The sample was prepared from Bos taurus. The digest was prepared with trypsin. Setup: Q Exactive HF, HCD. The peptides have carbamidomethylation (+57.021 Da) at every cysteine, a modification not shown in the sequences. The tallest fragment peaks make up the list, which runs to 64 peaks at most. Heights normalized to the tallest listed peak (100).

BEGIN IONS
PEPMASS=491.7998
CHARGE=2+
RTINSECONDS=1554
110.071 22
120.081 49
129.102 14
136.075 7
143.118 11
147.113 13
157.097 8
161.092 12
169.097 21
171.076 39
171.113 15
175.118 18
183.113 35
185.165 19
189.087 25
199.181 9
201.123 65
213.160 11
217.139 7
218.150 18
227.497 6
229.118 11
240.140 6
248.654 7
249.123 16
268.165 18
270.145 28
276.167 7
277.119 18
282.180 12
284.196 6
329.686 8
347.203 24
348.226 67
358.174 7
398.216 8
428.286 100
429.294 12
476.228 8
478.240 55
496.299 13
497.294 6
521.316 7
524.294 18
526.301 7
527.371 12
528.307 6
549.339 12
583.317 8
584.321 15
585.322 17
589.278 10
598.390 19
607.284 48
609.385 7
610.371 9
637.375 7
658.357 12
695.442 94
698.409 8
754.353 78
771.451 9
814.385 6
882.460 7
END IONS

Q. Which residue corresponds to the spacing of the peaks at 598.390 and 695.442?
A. That is a gap of 97.052, so it matches proline (P) (residue mass 97.053).

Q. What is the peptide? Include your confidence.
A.
1. STVPAVPLAK, 99%

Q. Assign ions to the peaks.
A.
129.102,y1-H2O
147.113,y1
161.092,a2
171.076,b2-H2O
189.087,b2
201.123,y2-NH3
218.150,y2
268.165,internal VPA
270.145,b3-H2O
282.180,internal PLA
348.226,y7++
428.286,y4
549.339,internal PAVPLA
598.390,y6
695.442,y7

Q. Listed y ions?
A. y1, y2, y4, y6 and y7.

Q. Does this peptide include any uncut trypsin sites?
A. No.